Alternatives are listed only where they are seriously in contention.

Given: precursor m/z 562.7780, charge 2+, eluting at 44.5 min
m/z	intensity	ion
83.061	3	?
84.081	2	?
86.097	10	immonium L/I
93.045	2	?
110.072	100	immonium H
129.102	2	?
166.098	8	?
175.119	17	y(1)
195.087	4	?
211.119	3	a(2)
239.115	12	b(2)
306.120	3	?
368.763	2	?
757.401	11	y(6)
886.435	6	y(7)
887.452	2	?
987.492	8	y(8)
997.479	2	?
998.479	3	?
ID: HTEGPEWLR
Estimated confidence: 99%
Alternatives: -
Mods: none
Formula: C50H73N15O15
Calculated mass: 1123.5411 Da
Share of listed intensity explained: 83%
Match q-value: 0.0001
Neutral mass: 1123.541 Da

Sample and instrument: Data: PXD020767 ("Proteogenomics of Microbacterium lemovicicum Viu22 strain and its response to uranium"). The sample was obtained from Microbacterium sp. LEw-1055. Enzymatic digestion was performed using trypsin. Acquisition was done on Q Exactive HF.